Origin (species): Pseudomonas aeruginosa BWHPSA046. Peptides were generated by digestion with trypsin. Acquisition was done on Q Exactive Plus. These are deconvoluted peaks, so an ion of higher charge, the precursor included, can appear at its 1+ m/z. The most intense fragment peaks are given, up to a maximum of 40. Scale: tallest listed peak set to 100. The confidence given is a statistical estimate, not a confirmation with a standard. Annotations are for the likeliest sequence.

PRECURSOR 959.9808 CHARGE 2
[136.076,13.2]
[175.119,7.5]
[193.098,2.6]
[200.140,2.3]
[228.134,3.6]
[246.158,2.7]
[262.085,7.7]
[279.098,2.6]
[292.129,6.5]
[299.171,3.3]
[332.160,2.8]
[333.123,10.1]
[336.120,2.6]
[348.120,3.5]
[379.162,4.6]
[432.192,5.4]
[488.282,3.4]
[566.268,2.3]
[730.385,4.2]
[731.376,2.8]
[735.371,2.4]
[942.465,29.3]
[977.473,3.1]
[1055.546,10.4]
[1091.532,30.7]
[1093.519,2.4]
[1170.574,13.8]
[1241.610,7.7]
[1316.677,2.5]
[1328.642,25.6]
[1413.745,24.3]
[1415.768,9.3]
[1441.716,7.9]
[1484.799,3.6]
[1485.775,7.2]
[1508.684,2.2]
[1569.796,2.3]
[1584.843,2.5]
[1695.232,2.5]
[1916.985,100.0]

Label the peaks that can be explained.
{"175.119": "y1", "730.385": "y6", "942.465": "y8", "1055.546": "y9", "1170.574": "y10", "1241.610": "y11", "1328.642": "y12", "1441.716": "y13", "1569.796": "y14", "332.160": "b3-H2O", "731.376": "b7-H2O", "379.162": "int(SYQ)", "136.076": "Imm-Y"}

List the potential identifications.
VSYQLSADLPDLQQADR
Match probability: 99%

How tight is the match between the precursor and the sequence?
A theoretical m/z of 959.9789 puts the error at +2.0 ppm.

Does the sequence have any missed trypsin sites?
No, none.